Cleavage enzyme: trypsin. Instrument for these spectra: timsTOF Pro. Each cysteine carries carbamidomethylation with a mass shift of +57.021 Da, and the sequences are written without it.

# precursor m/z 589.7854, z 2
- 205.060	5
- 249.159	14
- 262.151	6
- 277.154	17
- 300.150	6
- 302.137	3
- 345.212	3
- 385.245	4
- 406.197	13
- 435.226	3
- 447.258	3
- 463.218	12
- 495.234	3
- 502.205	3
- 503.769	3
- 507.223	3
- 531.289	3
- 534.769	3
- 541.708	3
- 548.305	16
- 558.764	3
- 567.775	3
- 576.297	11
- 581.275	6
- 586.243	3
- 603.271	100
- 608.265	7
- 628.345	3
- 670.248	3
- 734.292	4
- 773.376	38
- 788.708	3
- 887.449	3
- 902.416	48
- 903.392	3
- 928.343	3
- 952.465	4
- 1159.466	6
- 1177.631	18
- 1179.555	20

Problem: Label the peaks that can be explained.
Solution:
mz,ion
262.151,y2 +SR
603.271,y5 +PED
302.137,y5++
773.376,y7 +GI
902.416,y8 +E
277.154,b2 +YL
406.197,b3 +E
463.218,b4 +G
576.297,b5 +I
586.243,y5-NH3
249.159,a2
435.226,a4
548.305,a5
581.275,p-NH3++

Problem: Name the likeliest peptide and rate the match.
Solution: YLEGIPEDSR (prob. 99%)

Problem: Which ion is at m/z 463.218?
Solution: Assignment for m/z 463.218: b4, i.e. the first 4 residues (YLEG), charge 1+.

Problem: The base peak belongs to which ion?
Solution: Peak at m/z 603.271, assigned y5: the last 5 residues (PEDSR), charge 1+.

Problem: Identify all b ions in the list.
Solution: b2, b3, b4 and b5.